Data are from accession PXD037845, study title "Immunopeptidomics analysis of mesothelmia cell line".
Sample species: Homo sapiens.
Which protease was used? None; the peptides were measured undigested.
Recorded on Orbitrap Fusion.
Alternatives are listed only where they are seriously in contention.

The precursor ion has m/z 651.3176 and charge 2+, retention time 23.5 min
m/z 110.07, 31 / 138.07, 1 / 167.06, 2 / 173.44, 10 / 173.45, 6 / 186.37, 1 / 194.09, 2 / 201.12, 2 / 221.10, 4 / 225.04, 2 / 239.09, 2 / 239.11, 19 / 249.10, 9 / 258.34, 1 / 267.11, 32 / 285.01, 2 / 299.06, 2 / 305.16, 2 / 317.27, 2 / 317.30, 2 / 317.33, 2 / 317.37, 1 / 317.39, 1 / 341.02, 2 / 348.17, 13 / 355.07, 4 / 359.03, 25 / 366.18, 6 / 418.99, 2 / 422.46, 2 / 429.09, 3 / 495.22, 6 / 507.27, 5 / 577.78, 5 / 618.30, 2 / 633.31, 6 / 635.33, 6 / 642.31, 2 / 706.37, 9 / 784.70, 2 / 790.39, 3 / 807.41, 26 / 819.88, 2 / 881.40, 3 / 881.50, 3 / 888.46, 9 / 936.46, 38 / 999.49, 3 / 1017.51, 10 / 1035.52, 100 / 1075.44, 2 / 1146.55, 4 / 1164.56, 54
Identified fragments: y9+ 1035.52 | y10+ 1164.56 | y8+ 936.46 | b2+ 267.11 | imm. H 110.07 | y7+ 807.41 | a2+ 239.11 | b3-H2O+ 348.17 | y9-H2O+ 1017.51 | b2-H2O+ 249.10 | y6+ 706.37 | y5+ 635.33 | b4+ 495.22 | b3+ 366.18 | y4+ 507.27 | y10-H2O+ 1146.55 | y7-NH3+ 790.39 | y5-NH3+ 618.30 | precursor-H2O++ 642.31 | y2-NH3+ 305.16
Possible sequences:
#1 HEVETAQGQRF - confident
Chemical formula: C55H84N18O19; Calculated monoisotopic mass: 1300.6160 Da; Bonds covered: 7 of 10; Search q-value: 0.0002; Taxon: Homo sapiens; Observed mass: 1300.621 Da